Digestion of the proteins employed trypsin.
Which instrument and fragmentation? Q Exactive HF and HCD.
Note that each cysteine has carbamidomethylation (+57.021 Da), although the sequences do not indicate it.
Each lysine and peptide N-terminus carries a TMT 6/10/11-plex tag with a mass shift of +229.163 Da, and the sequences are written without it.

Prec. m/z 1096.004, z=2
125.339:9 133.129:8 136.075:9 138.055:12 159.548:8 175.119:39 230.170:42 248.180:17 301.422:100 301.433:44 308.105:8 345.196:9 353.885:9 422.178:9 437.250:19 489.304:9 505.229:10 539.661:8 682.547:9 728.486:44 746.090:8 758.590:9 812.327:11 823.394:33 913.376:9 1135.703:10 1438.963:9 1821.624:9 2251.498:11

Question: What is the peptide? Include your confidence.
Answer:
  DCFCTINLDQEEVYR (prob. 99%)

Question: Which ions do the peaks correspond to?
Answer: 230.170 whole tag; 175.119 y1; 823.394 y6; 437.250 y3; 812.327 b4; 505.229 b2; 913.376 b5; 345.196 b1; 136.075 immonium Y

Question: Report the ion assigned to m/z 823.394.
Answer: The ion y6 gives the peak at m/z 823.394; it corresponds to the last 6 residues (QEEVYR), charge 1+.

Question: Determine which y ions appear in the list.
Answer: y1, y3 and y6.

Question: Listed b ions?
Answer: b1, b2, b4 and b5.